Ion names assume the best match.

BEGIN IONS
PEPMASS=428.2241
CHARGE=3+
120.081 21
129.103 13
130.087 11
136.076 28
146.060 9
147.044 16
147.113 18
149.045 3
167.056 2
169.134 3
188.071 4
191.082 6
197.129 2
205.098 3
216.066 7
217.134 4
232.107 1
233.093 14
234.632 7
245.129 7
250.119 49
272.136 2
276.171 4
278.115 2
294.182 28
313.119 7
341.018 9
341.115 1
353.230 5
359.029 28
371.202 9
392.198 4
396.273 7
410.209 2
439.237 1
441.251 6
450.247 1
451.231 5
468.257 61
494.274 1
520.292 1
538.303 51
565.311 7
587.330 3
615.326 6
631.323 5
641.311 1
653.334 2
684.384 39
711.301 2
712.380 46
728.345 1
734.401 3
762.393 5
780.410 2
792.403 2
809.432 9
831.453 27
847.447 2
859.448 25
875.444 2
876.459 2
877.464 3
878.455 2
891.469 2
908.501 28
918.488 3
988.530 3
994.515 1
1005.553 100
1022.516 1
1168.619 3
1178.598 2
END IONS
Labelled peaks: {"y1+ +K": 147.113, "y2+ +F": 294.182, "y3+ +F": 441.251, "y4+ +P": 538.303, "y5+ +D": 653.334, "y6+ +R": 809.432, "y7+ +V": 908.501, "y8+ +P": 1005.553, "y9+ +Y": 1168.619, "b2+ +NY": 278.115, "y1-H2O+": 129.103, "y1-NH3+": 130.087, "y2-H2O+": 276.171, "y4-H2O+": 520.292, "y6-NH3+": 792.403, "y7-NH3+": 891.469, "y8-NH3+": 988.530, "y8-H2O++": 494.274, "b6-NH3+": 728.345, "a2+": 250.119, "internal PV-CO": 169.134, "internal PV": 197.129, "internal PF-CO": 217.134, "internal PF": 245.129, "internal RD": 272.136, "internal PVR": 353.230, "internal VRD": 371.202, "internal PFF": 392.198, "internal PVRD": 468.257, "internal PVRDP": 565.311, "internal PVRDPF": 712.380, "Imm-F": 120.081, "Imm-Y": 136.076}
Rank 1: NYPVRDPFFK, high, 99%
Modifications: none; Intensity explained: 66%; Cleavages seen: 9 of 9; Neutral mass: 1281.650 Da; Stretches of unproven order: none

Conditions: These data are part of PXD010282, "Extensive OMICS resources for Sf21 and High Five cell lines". The study covers Spodoptera frugiperda and Trichoplusia ni. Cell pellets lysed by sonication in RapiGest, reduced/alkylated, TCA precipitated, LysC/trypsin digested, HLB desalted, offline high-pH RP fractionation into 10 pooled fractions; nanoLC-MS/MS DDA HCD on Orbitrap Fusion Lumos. Sample conditions: strain: High Five; material: cells; extract: tryptic peptides, high pH reversed-phase prefractionated; method: MaxQuant Andromeda peak list, HCD FTMS. Proteolytic enzyme: trypsin. The software merged each recognised isotope cluster into one peak at charge 1.